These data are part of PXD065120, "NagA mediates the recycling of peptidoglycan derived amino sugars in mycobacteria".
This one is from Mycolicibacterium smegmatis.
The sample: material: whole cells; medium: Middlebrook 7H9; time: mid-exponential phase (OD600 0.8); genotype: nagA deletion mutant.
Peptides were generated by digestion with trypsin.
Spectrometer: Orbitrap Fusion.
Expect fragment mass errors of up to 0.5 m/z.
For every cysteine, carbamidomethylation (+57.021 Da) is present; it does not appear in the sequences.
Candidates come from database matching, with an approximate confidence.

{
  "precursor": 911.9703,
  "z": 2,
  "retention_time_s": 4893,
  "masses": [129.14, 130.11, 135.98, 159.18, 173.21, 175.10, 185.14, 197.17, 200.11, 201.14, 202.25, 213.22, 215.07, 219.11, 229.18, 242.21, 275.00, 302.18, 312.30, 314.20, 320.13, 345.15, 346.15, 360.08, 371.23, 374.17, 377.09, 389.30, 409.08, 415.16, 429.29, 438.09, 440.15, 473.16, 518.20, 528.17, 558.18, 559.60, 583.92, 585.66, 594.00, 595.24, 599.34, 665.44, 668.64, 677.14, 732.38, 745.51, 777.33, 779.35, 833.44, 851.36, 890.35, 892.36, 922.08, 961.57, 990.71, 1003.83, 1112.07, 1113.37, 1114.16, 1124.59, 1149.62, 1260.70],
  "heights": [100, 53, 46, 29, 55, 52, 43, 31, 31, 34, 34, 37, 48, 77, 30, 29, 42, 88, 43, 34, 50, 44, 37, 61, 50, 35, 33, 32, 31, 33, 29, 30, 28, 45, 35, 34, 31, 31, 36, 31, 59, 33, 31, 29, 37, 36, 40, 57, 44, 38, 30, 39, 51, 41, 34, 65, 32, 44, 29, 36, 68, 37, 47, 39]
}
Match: FATLLQEQFGGANGELK (90%)
Modified residues: none; Chemical formula: C82H127N21O26; Precursor error: -0.0 ppm; Cleavages seen: 6 of 16; Protein match: Catalase (MSMEI_6052, I7FUD1); Precursor neutral mass: 1821.926 Da; Residues the ladder does not order: F1-A2, L4-Q6, E7-Q8, G10-G14, E15-K17
Annotated peaks: 389.30 [y3]; 745.51 [y8]; 892.36 [y9]; 1149.62 [y11]; 219.11 [b2]; 320.13 [b3]; 129.14 [y1-H2O]; 242.21 [y2-H2O]; 429.29 [y4-NH3]; 201.14 [b2-H2O]; 302.18 [b3-H2O]; 415.16 [b4-H2O]